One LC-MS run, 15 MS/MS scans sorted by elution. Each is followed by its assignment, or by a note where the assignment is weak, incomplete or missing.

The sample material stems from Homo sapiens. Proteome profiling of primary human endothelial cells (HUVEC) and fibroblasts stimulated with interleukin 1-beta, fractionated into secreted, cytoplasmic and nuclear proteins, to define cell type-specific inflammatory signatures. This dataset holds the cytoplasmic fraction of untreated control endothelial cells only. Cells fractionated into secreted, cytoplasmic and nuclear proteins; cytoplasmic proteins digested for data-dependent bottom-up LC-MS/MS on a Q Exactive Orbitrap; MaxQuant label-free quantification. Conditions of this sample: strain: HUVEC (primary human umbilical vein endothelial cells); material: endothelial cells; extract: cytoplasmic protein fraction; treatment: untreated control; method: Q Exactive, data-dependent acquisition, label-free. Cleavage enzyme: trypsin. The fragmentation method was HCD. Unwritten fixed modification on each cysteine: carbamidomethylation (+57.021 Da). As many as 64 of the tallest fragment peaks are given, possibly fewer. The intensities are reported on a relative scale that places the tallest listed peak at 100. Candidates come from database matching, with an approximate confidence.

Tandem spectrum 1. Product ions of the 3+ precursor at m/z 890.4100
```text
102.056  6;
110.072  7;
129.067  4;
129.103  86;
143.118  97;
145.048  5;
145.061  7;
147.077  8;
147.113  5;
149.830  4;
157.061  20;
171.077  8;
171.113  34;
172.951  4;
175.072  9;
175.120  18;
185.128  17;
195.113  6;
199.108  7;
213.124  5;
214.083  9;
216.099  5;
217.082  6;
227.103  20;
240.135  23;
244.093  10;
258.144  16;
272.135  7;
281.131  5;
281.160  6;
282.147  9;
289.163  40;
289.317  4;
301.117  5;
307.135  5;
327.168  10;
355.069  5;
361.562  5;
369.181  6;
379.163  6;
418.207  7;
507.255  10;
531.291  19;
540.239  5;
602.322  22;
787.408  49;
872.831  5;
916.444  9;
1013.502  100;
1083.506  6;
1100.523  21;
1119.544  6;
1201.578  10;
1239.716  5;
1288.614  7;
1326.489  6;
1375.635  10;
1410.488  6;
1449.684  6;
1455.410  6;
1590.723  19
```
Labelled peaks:
102.056,immonium E
143.118,a2
145.061,int(SG)
147.077,int(SS-CO)
157.061,int(SS-H2O)
171.113,b2
175.072,int(SS)
175.120,y1
185.128,int(AL)
199.108,int(PE-CO)
216.099,int(SQ)
227.103,int(PE)
240.135,b3-H2O
244.093,int(EN)
258.144,b3
272.135,y2-NH3
289.163,y2
327.168,b4-H2O
418.207,y3
507.255,y9(2+)
531.291,y4
602.322,y5
787.408,y7
916.444,y8
1013.502,y9
1083.506,y10-NH3
1100.523,y10
1201.578,y11
1288.614,y12
1375.635,y13
1590.723,y15
Plausible peptides:
1. GLSSSSGSGGSSKSQSSTSPEGQALENR, probability 0.99

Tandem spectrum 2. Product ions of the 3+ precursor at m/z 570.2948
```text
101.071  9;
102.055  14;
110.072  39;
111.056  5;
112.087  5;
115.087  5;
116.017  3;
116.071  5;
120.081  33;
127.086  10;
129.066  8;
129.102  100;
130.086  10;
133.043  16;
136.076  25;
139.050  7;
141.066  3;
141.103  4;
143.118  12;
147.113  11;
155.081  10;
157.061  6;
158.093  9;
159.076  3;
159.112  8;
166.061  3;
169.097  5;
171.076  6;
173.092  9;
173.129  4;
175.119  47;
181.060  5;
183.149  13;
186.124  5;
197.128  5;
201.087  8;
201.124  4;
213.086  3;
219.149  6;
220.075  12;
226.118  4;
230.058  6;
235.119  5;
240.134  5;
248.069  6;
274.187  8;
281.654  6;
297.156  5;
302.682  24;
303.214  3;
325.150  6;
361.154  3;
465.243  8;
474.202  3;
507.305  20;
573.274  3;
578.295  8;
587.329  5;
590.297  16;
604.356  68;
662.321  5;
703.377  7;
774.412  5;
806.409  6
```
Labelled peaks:
102.055,immonium E
112.087,immonium R-NH3
120.081,immonium F
158.093,y1-NH3
175.119,y1
302.682,y5(2+)
303.214,y2
361.154,int(M(ox)NV)
474.202,b4-NH3
507.305,y4
573.274,b5-NH3
587.329,y5-NH3
590.297,b5
604.356,y5
703.377,b6
774.412,b7
806.409,y7
Plausible peptides:
1. KTM(ox)NVLAESDPGFKR, probability 0.99

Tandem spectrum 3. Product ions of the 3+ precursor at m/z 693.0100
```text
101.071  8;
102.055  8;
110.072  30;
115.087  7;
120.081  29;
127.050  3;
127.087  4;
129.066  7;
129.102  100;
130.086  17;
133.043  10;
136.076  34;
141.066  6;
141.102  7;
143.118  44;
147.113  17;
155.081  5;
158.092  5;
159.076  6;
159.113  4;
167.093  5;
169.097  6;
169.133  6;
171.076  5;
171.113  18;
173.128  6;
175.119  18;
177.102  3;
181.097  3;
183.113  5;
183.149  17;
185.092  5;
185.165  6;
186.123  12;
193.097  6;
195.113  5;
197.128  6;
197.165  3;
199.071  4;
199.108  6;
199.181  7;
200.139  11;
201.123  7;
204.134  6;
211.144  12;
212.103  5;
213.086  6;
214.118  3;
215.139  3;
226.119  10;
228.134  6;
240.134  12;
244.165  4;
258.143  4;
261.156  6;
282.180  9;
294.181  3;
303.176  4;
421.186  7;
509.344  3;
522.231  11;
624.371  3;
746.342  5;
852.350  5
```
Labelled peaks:
129.102,y1-H2O
130.086,y1-NH3
133.043,immonium C(cam)
143.118,a2
147.113,y1
171.113,b2
261.156,y2
421.186,y3
522.231,y4
852.350,y7
Plausible peptides:
1. GIVPLAKVDCTANTN(deam)TCNK, probability 0.50
2. GIVPLAKVDCTAN(deam)TNTCNK, probability 0.40
Localization is not certain.

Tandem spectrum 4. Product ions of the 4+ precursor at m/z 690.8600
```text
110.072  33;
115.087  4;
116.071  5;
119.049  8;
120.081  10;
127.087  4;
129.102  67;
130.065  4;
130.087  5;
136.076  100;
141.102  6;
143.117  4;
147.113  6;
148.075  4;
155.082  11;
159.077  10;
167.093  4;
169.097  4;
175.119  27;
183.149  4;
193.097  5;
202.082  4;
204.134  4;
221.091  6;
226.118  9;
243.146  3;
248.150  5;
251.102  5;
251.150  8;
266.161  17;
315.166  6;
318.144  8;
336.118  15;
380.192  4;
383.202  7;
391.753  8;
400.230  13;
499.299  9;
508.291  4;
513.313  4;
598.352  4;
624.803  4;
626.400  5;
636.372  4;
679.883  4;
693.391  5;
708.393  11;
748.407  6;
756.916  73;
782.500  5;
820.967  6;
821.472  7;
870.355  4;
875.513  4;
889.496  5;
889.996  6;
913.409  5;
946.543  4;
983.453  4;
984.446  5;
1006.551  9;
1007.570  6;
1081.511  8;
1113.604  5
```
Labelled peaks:
110.072,immonium H
127.087,int(PG-CO)
136.076,immonium Y
155.082,int(PG)
175.119,y1
193.097,a2
221.091,b2
226.118,int(PQ)
243.146,int(NK)
251.150,int(IH)
266.161,int(HK)
318.144,int(PGY)
336.118,b3
380.192,int(EIH)
383.202,y3-NH3
391.753,y6(2+)
400.230,y3
508.291,int(KEIH)
513.313,y4
598.352,y10(2+)
624.803,b10(2+)
626.400,y5
679.883,y11(2+)
708.393,y12(2+)
748.407,y13-NH3(2+)
756.916,y13(2+)
782.500,y6
820.967,y14(2+)
821.472,y14(2+) M+1
870.355,b7
889.496,y15(2+)
889.996,y15(2+) M+1
983.453,b8
Plausible peptides:
1. YGDYNKEIHKPGYLANDRLLPQR, probability 0.99

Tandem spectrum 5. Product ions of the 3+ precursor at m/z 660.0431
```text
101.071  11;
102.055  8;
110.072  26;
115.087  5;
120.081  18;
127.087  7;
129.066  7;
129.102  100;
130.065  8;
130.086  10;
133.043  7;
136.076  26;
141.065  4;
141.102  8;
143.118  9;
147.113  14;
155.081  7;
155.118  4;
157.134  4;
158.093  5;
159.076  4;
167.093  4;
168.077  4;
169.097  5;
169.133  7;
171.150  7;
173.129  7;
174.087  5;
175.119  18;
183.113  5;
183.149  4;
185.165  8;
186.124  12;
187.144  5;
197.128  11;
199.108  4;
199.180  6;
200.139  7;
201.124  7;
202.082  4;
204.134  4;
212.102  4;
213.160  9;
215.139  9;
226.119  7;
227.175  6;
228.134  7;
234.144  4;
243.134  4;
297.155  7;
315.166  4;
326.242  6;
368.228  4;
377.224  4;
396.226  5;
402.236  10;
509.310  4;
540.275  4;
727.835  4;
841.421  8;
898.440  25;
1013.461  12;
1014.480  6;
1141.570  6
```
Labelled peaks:
101.071,a1
120.081,immonium F
136.076,immonium Y
158.093,a2
168.077,b2-H2O
175.119,y1
212.102,int(GPG)
297.155,b3-NH3
326.242,int(VII)
396.226,b4-NH3
509.310,b5-NH3
540.275,y4
841.421,y7
898.440,y8
1013.461,y9
1141.570,y10
Plausible peptides:
1. QGKVIIVVKDGPGFYTTR, probability 0.90

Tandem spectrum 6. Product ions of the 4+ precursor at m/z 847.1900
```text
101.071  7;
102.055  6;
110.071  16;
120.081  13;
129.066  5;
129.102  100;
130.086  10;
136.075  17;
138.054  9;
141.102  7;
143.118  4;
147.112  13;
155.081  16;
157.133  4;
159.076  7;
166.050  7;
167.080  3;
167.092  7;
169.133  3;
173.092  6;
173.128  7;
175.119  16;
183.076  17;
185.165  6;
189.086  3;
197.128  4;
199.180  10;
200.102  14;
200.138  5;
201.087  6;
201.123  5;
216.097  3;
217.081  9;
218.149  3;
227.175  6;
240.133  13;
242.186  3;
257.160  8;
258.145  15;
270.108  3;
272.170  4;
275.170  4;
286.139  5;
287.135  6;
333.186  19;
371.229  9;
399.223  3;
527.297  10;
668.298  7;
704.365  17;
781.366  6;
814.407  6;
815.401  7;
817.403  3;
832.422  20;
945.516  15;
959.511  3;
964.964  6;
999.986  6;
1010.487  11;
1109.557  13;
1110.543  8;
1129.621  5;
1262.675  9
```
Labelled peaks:
101.071,immonium Q
102.055,immonium E
129.102,y1-H2O
130.086,y1-NH3
147.112,y1
183.076,b2-NH3
200.102,b2
257.160,y2-H2O
258.145,y2-NH3
270.108,b3-NH3
275.170,y2
287.135,b3
371.229,int(EKL)
704.365,y6
814.407,y7-H2O
815.401,y7-NH3
832.422,y7
945.516,y8
999.986,b18(2+)
1129.621,y10
Plausible peptides:
1. AQSEAEKLAKERQEAEEAKEALLQASRDQK with an M+1 precursor, probability 0.90

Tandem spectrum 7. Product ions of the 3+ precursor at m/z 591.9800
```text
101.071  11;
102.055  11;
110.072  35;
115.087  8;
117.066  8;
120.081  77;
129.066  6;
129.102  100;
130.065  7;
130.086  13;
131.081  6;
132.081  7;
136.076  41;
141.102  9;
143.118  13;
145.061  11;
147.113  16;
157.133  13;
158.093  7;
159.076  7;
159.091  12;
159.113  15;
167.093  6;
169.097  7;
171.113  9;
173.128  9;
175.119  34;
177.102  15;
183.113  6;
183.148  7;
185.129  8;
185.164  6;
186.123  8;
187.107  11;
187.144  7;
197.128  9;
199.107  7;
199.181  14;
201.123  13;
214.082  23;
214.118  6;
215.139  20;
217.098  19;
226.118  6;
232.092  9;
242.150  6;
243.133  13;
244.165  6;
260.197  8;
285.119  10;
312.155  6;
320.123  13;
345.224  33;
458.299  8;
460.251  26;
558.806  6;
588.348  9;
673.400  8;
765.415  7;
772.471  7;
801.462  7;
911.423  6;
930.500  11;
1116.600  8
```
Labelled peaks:
102.055,immonium E
117.066,a2
145.061,b2
158.093,y1-NH3
175.119,y1
214.082,b3-H2O
232.092,b3
285.119,b4-H2O
345.224,y3
460.251,y4
558.806,y10(2+)
588.348,y5
801.462,y7
930.500,y8
1116.600,y10
Plausible peptides:
1. SGSALELSVENVKN(deam)GIR, probability 0.90

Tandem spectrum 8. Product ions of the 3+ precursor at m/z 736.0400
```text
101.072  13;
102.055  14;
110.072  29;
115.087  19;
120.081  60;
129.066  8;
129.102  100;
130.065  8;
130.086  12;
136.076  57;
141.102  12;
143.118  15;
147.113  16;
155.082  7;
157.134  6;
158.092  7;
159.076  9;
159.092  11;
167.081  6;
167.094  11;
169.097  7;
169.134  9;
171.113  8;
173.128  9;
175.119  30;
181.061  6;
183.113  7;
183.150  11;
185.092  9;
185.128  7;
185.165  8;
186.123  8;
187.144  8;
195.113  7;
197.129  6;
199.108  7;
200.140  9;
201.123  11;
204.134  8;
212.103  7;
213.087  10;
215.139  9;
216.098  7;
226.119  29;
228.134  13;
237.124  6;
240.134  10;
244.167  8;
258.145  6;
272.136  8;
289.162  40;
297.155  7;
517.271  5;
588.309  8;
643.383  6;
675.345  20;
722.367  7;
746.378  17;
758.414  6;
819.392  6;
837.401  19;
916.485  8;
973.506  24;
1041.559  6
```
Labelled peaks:
102.055,immonium E
136.076,immonium Y
158.092,y1-NH3
175.119,y1
228.134,int(AVG)
272.136,y2-NH3
289.162,y2
517.271,y4
588.309,y5
675.345,y6
722.367,b6
746.378,y7
819.392,b7-H2O
837.401,b7
916.485,y9
973.506,y10
Plausible peptides:
1. KTVTYEDPQ(deam)AVGGLASALDNR, probability 0.60
2. KTVTYEDPQAVGGLASALDNR with an M+1 precursor, probability 0.35
A deamidated peptide is hard to tell from a heavier isotope of the unmodified one.

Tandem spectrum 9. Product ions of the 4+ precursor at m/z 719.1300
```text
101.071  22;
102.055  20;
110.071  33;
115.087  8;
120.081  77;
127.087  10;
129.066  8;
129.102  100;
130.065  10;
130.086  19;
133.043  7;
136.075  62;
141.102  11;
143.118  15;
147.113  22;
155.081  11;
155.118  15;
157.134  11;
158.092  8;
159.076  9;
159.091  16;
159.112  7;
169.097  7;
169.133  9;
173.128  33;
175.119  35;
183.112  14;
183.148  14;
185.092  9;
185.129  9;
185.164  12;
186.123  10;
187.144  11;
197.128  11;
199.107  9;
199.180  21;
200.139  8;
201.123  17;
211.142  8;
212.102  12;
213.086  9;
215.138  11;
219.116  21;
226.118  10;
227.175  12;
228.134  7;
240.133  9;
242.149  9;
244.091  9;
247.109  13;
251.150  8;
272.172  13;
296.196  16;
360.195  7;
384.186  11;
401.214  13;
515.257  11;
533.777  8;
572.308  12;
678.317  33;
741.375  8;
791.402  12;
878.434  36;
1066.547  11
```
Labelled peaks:
101.071,immonium Q
102.055,immonium E
110.071,immonium H
136.075,immonium Y
158.092,y1-NH3
175.119,y1
384.186,y3-NH3
401.214,y3
515.257,y4
678.317,y5
791.402,y6
878.434,y7
Plausible peptides:
1. KIEHETGTKITISSLQDLSIYNPER with an M+1 precursor, probability 0.55
2. KIEHETGTKITISSLQ(deam)DLSIYNPER, probability 0.35
A deamidated peptide is hard to tell from a heavier isotope of the unmodified one.

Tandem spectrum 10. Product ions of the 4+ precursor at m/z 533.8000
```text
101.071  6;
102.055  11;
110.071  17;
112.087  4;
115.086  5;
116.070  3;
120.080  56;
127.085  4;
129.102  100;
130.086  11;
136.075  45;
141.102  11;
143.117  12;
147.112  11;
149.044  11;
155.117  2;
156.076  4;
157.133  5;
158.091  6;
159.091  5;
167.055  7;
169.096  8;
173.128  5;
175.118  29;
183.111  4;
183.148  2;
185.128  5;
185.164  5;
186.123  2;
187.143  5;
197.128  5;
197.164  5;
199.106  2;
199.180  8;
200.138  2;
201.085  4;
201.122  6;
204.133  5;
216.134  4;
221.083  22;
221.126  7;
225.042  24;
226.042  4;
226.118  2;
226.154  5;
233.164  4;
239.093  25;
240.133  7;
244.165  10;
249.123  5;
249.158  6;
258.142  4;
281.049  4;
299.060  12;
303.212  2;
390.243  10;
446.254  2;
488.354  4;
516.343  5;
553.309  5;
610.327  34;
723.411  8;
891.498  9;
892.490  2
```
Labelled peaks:
102.055,immonium E
112.087,immonium R-NH3
120.080,immonium F
136.075,immonium Y
158.091,y1-NH3
175.118,y1
186.123,b3-H2O(2+)
303.212,y2
390.243,y3
446.254,y8(2+)
553.309,y4
610.327,y5
723.411,y6
891.498,y8
Plausible peptides:
1. KIFTFAEKYLPALGYSKR, probability 0.90

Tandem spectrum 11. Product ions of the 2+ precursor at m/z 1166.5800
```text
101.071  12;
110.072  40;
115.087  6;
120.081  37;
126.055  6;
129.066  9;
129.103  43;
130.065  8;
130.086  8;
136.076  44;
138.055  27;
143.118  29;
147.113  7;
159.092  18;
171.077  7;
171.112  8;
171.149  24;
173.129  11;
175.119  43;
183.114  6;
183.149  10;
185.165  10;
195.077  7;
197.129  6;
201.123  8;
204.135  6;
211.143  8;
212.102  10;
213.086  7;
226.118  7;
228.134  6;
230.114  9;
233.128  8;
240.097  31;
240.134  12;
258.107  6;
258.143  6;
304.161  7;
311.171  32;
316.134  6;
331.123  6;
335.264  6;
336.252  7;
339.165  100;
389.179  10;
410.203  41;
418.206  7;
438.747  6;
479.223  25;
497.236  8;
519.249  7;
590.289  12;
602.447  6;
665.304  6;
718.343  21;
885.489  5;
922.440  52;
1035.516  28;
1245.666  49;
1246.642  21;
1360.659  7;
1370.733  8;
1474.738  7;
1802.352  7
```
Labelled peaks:
101.071,immonium Q
120.081,immonium F
143.118,int(VA-CO)
171.112,int(VA)
173.129,int(SL-CO)
175.119,y1
183.114,int(SL-H2O)
183.149,int(PI-CO)
201.123,int(SL)
211.143,int(PI)
213.086,int(DP)
228.134,int(QV)
230.114,a2
240.097,b2-H2O
240.134,int(VAS-H2O)
258.107,b2
258.143,int(VAS)
304.161,y2
331.123,int(TND)
339.165,b3-H2O
410.203,b4-H2O
418.206,y3
497.236,b5-H2O
519.249,y4
590.289,y5
718.343,y6
922.440,y8
1035.516,y9
1245.666,y11
1360.659,y12
1474.738,y13
Plausible peptides:
1. Q(deam)QVASLETNDPILGFQATNER, probability 0.85
2. QQVASLETNDPILGFQATNER with an M+1 precursor, probability 0.10
A deamidated peptide is hard to tell from a heavier isotope of the unmodified one.

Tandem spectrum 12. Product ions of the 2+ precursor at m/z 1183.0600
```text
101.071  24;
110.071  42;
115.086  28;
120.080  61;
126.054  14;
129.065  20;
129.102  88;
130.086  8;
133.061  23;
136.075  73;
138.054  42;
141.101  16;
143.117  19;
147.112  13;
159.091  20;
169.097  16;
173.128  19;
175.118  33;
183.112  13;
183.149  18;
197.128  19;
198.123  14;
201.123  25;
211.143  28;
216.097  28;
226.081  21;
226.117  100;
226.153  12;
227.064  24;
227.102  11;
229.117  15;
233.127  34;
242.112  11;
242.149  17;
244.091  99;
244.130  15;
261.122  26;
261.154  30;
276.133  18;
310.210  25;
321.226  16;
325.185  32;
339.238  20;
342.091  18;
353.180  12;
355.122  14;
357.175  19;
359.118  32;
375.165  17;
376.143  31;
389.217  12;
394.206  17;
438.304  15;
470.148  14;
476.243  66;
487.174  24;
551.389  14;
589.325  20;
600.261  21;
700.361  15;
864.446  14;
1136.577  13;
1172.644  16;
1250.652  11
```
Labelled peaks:
101.071,immonium Q
120.080,immonium F
129.102,y1-H2O
130.086,y1-NH3
147.112,y1
159.091,immonium W
216.097,a2
226.081,b2-H2O
227.064,b2-NH3
244.091,b2
244.130,y2-NH3
261.154,y2
342.091,b3-NH3
357.175,int(DQL)
359.118,b3
389.217,y3
470.148,b4-NH3
476.243,y4
487.174,b4
589.325,y5
600.261,b5
700.361,y6-NH3
864.446,y7
Plausible peptides:
1. DQDQLQAWESEGLFQISQNK with an M+1 precursor, probability 0.90

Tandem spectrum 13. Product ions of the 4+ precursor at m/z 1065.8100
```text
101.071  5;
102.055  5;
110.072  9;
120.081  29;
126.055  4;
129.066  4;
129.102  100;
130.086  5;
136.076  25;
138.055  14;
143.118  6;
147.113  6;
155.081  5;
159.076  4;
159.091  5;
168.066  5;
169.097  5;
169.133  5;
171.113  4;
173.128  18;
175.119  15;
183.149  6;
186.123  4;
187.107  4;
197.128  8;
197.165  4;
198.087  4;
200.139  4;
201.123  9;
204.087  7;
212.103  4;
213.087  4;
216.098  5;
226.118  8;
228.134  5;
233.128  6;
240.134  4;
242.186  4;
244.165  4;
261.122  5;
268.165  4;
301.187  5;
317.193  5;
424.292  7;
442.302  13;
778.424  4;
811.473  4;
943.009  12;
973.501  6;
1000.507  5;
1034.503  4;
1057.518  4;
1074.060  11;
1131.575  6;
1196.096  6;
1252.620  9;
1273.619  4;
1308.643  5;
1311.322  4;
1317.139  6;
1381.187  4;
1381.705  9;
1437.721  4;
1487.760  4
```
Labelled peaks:
102.055,immonium E
120.081,immonium F
173.128,a2
175.119,y1
201.123,b2
317.193,y3
424.292,b4-H2O
442.302,b4
778.424,y15(2+)
943.009,y18(2+)
973.501,y10
1000.507,y19(2+)
1074.060,y20(2+)
1131.575,y21(2+)
1196.096,y22(2+)
1252.620,y23(2+)
1308.643,y24-NH3(2+)
1317.139,y24(2+)
1381.187,y25(2+)
1437.721,y26(2+)
Plausible peptides:
1. SLKLNTAEDAKDVIKEIEDFDSLEALRLEGNTVGVEAAR with an M+1 precursor, probability 0.90

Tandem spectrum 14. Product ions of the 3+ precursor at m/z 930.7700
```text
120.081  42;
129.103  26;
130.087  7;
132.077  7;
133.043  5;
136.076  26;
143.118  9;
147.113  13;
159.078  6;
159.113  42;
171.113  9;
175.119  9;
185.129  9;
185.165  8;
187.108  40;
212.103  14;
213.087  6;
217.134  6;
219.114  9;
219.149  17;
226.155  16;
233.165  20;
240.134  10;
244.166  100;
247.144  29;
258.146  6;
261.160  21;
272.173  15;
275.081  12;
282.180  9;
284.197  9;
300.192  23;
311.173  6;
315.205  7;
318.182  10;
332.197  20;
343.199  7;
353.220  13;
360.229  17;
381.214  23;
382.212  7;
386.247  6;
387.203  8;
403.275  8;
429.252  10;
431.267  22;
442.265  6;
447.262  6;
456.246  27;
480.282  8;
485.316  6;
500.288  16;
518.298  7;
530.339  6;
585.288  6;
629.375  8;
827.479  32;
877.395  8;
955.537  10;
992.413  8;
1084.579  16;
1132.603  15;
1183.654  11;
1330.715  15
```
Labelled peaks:
120.081,immonium F
129.103,y1-H2O
130.087,y1-NH3
133.043,immonium C(cam)
136.076,immonium Y
143.118,int(AV-CO)
147.113,y1
159.078,int(AS)
159.113,a2
171.113,int(AV)
185.129,int(AL)
187.108,b2
213.087,int(PD)
219.114,int(FA)
226.155,y2-H2O
233.165,int(LF-CO)
240.134,int(VAS-H2O)
244.166,y2
258.146,int(VAS)
261.160,int(LF)
275.081,int(NC)
282.180,b3-H2O
284.197,int(ALV)
300.192,b3
318.182,int(FAV)
332.197,int(LFA)
343.199,int(ASAL)
429.252,b4-H2O
447.262,b4
456.246,y4
500.288,b5-H2O
518.298,b5
585.288,y5
877.395,y7
992.413,y8
Plausible peptides:
1. SVLFAVASALVNCTNSYDYEEPDPK with an M+1 precursor, probability 0.65
2. SVLFAVASALVN(deam)CTNSYDYEEPDPK, probability 0.10
3. SVLFAVASALVNCTN(deam)SYDYEEPDPK, probability 0.10
Looks chimeric with: VFLAVFVEQPTPFLPR/2 at m/z 930.53, with y1 175.119, b2 247.144, y2 272.173, b3 360.229, b4 431.267, y5 629.375, y7 827.479, y8 955.537, y9 1084.579, y10 1183.654, y11 1330.715

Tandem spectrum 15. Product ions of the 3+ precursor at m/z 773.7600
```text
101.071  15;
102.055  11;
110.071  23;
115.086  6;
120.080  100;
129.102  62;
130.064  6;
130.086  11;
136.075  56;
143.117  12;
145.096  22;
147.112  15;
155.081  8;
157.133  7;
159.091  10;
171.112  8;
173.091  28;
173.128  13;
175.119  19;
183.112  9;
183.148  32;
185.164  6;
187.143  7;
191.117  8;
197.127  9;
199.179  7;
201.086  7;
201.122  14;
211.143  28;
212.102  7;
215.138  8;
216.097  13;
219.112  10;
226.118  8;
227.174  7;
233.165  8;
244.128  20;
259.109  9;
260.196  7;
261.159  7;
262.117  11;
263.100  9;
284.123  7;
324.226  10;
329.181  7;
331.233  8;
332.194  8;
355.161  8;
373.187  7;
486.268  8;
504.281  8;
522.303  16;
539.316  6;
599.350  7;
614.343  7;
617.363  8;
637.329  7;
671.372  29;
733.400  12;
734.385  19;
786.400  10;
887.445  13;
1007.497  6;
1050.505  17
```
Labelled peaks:
101.071,immonium Q
102.055,immonium E
120.080,immonium F
129.102,y1-H2O
130.086,y1-NH3
136.075,immonium Y
145.096,a2
147.112,y1
155.081,b2-H2O
173.091,b2
173.128,int(LS-CO)
183.112,int(LS-H2O)
183.148,int(LP-CO)
191.117,int(AF-CO)
199.179,int(LL-CO)
201.086,int(EA)
201.122,int(LS)
211.143,int(LP)
212.102,int(GPG)
216.097,int(SQ)
219.112,int(AF)
226.118,b3-H2O
227.174,int(LL)
233.165,int(FL-CO)
244.128,b3
260.196,y2
261.159,int(FL)
284.123,int(PGE)
324.226,int(LLP)
329.181,int(LSQ)
331.233,y3
332.194,int(AFL)
355.161,int(PGEA)
373.187,b4-H2O
486.268,b5-H2O
504.281,b5
539.316,int(PILSQ)
599.350,b6-H2O
614.343,y6
617.363,b6
671.372,y7
786.400,y8
887.445,y9
1050.505,y10
Plausible peptides:
1. TAAFLLPILSQIYTDGPGEALK with an M+1 precursor, probability 0.90